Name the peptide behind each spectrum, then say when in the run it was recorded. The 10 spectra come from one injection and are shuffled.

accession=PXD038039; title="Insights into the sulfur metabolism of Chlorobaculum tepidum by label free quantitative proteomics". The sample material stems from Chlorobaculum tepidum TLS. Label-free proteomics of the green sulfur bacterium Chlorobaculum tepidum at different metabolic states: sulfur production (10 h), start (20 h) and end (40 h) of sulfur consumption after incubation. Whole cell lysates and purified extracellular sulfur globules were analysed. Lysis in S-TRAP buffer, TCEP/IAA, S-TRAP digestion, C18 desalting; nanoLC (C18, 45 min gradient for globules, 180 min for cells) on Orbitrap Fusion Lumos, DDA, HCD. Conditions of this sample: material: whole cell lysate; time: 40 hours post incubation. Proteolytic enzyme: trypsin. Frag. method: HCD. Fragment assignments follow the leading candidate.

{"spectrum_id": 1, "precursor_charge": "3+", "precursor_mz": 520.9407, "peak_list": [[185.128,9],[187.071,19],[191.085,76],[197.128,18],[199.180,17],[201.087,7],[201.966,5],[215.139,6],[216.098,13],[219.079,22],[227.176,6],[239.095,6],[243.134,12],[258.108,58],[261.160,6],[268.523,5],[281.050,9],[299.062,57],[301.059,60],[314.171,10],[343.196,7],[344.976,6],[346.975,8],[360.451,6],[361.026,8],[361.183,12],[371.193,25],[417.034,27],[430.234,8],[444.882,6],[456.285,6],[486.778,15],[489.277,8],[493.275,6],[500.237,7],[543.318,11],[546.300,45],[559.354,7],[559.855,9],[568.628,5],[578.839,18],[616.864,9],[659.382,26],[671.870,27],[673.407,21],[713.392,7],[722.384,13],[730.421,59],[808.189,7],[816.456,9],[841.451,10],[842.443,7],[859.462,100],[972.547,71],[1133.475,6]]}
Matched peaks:
185.128  int. AL
187.071  int. GE
191.085  a2
199.180  int. LI-CO
201.087  int. EA
215.139  int. IE-CO
219.079  b2
227.176  int. LI
243.134  int. IE
258.108  int. GEA
314.171  int. EAL
361.183  y3
371.193  int. GEAL
430.234  y8 2+
486.778  y9 2+
489.277  y4
543.318  y10 2+
546.300  y5
578.839  y11 2+
659.382  y6
671.870  y13 2+
713.392  y7-NH3
730.421  y7
841.451  y8-H2O
842.443  y8-NH3
859.462  y8
972.547  y9
Top hit: SMGEALIEAIGKGER
Conf.: 99%
RT (min): 137.6

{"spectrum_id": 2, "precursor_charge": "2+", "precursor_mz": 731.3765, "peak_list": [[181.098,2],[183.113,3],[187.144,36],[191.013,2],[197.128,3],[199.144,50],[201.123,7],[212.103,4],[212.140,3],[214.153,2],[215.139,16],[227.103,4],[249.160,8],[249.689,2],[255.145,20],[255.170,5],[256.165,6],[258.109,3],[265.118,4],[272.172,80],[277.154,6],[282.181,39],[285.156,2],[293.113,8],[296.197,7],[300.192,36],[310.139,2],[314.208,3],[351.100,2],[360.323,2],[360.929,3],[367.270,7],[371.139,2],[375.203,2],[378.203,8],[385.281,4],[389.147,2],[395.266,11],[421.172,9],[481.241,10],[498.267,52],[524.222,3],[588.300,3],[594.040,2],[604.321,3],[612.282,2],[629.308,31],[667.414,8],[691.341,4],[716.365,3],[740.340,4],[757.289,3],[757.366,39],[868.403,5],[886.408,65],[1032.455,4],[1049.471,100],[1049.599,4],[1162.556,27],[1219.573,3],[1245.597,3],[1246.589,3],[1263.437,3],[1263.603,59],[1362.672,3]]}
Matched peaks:
183.113  int. VT-H2O
187.144  int. TL-CO
197.128  int. TL-H2O
199.144  b2
201.123  int. VT
215.139  int. TL
227.103  int. PE
249.160  int. LY-CO
255.145  y2-NH3
258.109  int. EQ
265.118  int. YE-CO
272.172  y2
277.154  int. LY
282.181  b3-H2O
293.113  int. YE
296.197  int. VTL-H2O
300.192  b3
314.208  int. VTL
371.139  int. EQM-H2O
378.203  int. TLY
389.147  int. EQM
395.266  b4-H2O
421.172  int. YEQ
481.241  y4-NH3
498.267  y4
612.282  y5-NH3
629.308  y5
740.340  y6-NH3
757.366  y6
868.403  y7-H2O
886.408  y7
1032.455  y8-NH3
1049.471  y8
1162.556  y9
1245.597  y10-H2O
1263.603  y10
1362.672  y11
Top hit: VVTLYEQMPEPR
Conf.: 99%
RT (min): 104.3

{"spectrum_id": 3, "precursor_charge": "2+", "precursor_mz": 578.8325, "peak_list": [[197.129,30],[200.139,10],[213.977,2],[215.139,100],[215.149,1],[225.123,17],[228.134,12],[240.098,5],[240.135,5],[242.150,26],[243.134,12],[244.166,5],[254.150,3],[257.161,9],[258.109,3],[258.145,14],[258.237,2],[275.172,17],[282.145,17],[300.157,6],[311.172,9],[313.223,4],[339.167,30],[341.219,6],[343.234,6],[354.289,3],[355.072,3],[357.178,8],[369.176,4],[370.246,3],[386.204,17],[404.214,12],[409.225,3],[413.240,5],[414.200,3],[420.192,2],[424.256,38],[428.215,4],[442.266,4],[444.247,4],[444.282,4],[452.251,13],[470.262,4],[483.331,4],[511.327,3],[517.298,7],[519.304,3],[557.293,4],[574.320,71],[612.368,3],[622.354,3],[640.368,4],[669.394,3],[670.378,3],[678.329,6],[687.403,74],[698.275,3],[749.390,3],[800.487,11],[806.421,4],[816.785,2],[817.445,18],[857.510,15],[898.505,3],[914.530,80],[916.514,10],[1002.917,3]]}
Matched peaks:
215.139  a2
225.123  b2-H2O
228.134  int. IGG
240.098  int. EQ-H2O
243.134  b2
257.161  y2-H2O
258.109  int. EQ
258.145  y2-NH3
275.172  y2
282.145  b3-H2O
300.157  b3
339.167  b4-H2O
357.178  b4
386.204  y3-H2O
404.214  y3
413.240  int. LGLE
428.215  int. GLEQ
442.266  a5
452.251  b5-H2O
470.262  b5
517.298  y4
557.293  y5-NH3
574.320  y5
612.368  a7
622.354  b7-H2O
640.368  b7
669.394  y6-H2O
670.378  y6-NH3
687.403  y6
800.487  y7
857.510  y8
914.530  y9
Top hit: EIGGILGLEQK
Conf.: 99%
Probable second peptide in the scan: LQVPFETPVK [z=2] - b2 242.150, b3 341.219, y3 343.234, y4 444.282, y7 817.445, y8 916.514
RT (min): 116.8

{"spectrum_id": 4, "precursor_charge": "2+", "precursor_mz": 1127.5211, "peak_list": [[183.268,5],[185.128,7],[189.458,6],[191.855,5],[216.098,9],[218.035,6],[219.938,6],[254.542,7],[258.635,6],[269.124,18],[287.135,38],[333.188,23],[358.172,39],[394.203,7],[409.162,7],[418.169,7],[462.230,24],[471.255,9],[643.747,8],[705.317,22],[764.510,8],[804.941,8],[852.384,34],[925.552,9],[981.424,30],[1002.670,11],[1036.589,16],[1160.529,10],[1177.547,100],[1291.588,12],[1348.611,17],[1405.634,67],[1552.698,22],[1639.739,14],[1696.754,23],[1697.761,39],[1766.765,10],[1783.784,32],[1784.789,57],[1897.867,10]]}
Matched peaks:
185.128  int. AL
216.098  int. SQ
269.124  b3-H2O
287.135  b3
333.188  y3
358.172  b4
462.230  y4
471.255  b5
705.317  y6
852.384  y7
981.424  y8
1160.529  y10-NH3
1177.547  y10
1291.588  y11
1348.611  y12
1405.634  y13
1552.698  y14
1639.739  y15
1696.754  y16
1697.761  y16 isotope
1766.765  y17-NH3
1783.784  y17
1784.789  y17 isotope
Top hit: ASQALSGSFGGNPVEFNEESAR
Conf.: 99%
RT (min): 109.0

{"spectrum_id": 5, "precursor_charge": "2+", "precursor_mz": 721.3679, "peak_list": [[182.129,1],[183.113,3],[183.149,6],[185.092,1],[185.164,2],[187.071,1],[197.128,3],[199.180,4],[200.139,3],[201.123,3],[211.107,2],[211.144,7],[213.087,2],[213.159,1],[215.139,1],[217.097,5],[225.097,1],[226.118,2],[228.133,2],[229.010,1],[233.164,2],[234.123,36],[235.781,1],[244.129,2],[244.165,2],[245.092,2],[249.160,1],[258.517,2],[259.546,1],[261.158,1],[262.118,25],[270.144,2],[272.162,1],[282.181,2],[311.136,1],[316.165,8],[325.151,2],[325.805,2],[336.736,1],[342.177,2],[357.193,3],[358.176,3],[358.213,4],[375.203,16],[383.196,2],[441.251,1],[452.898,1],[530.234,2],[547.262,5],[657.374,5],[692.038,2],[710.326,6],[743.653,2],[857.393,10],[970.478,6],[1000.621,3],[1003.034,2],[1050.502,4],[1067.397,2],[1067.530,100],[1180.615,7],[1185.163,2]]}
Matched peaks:
183.149  int. IP-CO
211.144  int. IP
233.164  int. FI-CO
234.123  a2
245.092  b2-NH3
261.158  int. FI
262.118  b2
311.136  int. FY
357.193  b3-H2O
358.176  b3-NH3
358.213  int. FIP
375.203  b3
530.234  y4-NH3
547.262  y4
710.326  y5
857.393  y6
970.478  y7
1050.502  y8-NH3
1067.530  y8
1180.615  y9
Top hit: NFIPLFYGWER
Conf.: 99%
RT (min): 173.0

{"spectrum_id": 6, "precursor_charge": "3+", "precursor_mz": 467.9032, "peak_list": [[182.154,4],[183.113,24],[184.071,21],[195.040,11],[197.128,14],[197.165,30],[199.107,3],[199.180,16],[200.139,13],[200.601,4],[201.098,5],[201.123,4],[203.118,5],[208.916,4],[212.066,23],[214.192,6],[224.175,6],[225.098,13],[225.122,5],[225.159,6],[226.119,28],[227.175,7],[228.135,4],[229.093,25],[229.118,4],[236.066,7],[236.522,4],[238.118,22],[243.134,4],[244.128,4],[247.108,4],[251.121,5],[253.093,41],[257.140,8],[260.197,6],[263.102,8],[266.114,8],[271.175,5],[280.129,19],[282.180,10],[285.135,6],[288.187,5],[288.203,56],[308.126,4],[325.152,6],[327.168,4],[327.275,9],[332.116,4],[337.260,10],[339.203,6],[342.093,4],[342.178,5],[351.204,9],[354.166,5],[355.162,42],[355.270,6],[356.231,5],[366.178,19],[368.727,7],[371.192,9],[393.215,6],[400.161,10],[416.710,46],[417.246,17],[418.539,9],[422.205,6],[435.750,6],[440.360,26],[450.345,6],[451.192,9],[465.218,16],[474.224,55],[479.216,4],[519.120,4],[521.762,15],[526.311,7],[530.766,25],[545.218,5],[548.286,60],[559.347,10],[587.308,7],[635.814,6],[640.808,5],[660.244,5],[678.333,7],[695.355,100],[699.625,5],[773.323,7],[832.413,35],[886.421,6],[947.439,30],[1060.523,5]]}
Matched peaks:
199.180  int. II-CO
200.139  int. NI-CO
201.098  a2
201.123  int. ID-CO
212.066  b2-NH3
225.098  int. DH-CO
225.122  int. EI-H2O
227.175  int. II
228.135  int. NI
229.093  b2
229.118  int. ID
243.134  int. EI
253.093  int. DH
257.140  int. HF-CO
271.175  y2-NH3
285.135  int. HF
288.203  y2
325.152  b3-NH3
342.178  b3
366.178  int. IDH
400.161  int. DHF
416.710  y6 2+
417.246  y3
465.218  y7-H2O 2+
474.224  y7 2+
521.762  y8-H2O 2+
530.766  y8 2+
545.218  int. HFME
548.286  y4
587.308  y9 2+
635.814  y10-NH3 2+
678.333  y5-NH3
695.355  y5
832.413  y6
947.439  y7
1060.523  y8
Top hit: NNIIDHFMEIR
Conf.: 99%
RT (min): 140.9

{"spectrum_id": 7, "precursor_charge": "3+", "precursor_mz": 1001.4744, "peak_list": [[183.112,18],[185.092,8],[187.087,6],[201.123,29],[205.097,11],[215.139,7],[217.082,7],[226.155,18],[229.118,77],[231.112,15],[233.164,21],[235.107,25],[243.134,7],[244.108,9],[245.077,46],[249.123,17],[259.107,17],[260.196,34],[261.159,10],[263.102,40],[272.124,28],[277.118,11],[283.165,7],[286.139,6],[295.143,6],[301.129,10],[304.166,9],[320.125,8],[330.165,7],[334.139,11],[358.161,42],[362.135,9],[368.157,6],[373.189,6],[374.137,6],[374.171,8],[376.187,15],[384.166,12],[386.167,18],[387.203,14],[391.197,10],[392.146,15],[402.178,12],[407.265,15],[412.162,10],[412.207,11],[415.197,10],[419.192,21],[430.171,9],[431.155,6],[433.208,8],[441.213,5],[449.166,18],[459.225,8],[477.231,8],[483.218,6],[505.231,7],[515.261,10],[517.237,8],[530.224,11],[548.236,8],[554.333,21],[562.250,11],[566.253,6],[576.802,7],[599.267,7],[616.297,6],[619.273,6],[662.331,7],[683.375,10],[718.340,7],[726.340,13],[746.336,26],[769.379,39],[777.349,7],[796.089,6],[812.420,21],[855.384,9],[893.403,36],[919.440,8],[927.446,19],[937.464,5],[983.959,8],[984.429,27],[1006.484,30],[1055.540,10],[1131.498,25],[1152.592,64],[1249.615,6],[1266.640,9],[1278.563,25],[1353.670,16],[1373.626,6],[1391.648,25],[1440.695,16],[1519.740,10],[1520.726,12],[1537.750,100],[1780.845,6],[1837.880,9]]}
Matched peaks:
201.123  a2
229.118  b2
260.196  y2
272.124  int. GVD
301.129  int. GGW
304.166  int. FGV
330.165  a3
334.139  int. EFG
358.161  b3
374.137  int. DEF-H2O
376.187  int. DFI
386.167  int. PSSN
392.146  int. DEF
407.265  y3
419.192  int. FGVD
430.171  int. EGGW
433.208  int. EFGV
449.166  int. DEFG
477.231  a4
483.218  int. PSSNP
505.231  b4
554.333  y4
562.250  b5
576.802  y9 2+
599.267  int. PKDEE
683.375  y5
746.336  int. PKDEEF
769.379  y13 2+
812.420  y6
919.440  y16 2+
927.446  y7
983.959  y17 2+
1055.540  y8
1152.592  y9
1266.640  y10
1353.670  y11
1440.695  y12
1519.740  y13-H2O
1520.726  y13-NH3
1537.750  y13
1780.845  y15
1837.880  y16
Top hit: LDEFGVDFIEGGWPSSNPKDEEFFLK
Conf.: 99%
RT (min): 174.6

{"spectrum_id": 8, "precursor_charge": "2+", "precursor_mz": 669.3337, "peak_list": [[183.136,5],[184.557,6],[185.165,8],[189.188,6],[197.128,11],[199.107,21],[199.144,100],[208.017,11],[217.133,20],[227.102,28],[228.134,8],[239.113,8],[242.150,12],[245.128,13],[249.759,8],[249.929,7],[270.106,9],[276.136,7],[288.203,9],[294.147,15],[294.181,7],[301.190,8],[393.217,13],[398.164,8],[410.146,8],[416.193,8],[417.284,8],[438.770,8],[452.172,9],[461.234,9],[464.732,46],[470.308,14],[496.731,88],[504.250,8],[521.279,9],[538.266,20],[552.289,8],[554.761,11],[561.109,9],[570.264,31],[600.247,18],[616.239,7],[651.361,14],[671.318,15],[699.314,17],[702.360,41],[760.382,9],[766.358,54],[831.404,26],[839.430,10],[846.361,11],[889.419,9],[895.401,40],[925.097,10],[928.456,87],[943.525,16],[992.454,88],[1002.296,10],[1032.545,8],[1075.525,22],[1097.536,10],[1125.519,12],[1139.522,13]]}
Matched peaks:
199.144  b2
276.136  y2-H2O
294.147  y2
393.217  y3
416.193  int. GMQV
464.732  y9-CH4SO 2+
496.731  y9 2+
504.250  y4-NH3
521.279  y4
538.266  y10-CH4SO 2+
570.264  y10 2+
600.247  int. PEGGMQ
702.360  y7-CH4SO
766.358  y7
831.404  y8-CH4SO
895.401  y8
928.456  y9-CH4SO
992.454  y9
1075.525  y10-CH4SO
1139.522  y10
Top hit: VVFPEGGMQVM[+15.9949]K
Conf.: 99%
RT (min): 98.1

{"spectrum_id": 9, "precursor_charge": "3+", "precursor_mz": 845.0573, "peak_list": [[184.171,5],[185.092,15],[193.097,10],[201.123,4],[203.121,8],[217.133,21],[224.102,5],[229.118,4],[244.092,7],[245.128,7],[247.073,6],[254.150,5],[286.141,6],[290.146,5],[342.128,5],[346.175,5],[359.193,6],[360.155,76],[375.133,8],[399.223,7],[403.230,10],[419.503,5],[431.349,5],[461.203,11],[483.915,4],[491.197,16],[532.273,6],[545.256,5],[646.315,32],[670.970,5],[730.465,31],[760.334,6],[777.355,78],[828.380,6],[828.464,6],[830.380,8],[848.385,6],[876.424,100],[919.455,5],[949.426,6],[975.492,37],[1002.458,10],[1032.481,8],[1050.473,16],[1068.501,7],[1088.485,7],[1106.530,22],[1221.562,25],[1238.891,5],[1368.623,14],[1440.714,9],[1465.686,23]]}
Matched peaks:
193.097  a2
201.123  int. LD-CO
217.133  int. PF-CO
229.118  int. LD
244.092  int. NE
245.128  int. PF
247.073  int. DM
290.146  y2
346.175  int. TPF
360.155  int. PFD
375.133  int. MNE
403.230  y3
461.203  b4-NH3
491.197  int. PFDM
532.273  y4
545.256  y9-NH3 2+
646.315  y5
760.334  y6-NH3
777.355  y6
848.385  b8-H2O
876.424  y7
949.426  b9-H2O
975.492  y8
1050.473  b10-H2O
1106.530  y9
1221.562  y10
1368.623  y11
1465.686  y12
Top hit: GYKEEGTTTTPFDMVVMNELDR
Conf.: 99%
RT (min): 150.7

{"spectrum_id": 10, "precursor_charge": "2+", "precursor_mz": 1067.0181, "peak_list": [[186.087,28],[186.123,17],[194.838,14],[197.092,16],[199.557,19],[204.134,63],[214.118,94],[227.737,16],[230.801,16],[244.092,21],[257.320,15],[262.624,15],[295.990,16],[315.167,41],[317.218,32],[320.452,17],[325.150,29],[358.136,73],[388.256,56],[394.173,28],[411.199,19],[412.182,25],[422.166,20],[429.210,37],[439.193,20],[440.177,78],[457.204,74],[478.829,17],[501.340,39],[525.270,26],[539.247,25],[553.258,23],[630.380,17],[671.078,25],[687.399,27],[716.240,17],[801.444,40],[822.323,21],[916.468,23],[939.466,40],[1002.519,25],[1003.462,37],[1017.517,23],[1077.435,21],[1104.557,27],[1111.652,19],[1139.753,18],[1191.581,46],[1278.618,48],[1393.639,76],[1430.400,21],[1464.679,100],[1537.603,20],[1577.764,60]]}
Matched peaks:
186.087  int. NA
186.123  a2
197.092  b2-NH3
204.134  y2
214.118  b2
244.092  int. AGD
317.218  y3
325.150  b4-NH3
358.136  int. NAGD
388.256  y4
429.210  a5
439.193  b5-H2O
440.177  b5-NH3
457.204  b5
501.340  y5
539.247  b6-NH3
630.380  y6
687.399  y7
801.444  y8
916.468  y9
1017.517  y10
1104.557  y11
1191.581  y12
1278.618  y13
1393.639  y14
1464.679  y15
1577.764  y16
Top hit: VNAGDVLADSSSTDNGELALGK
Conf.: 99%
RT (min): 111.1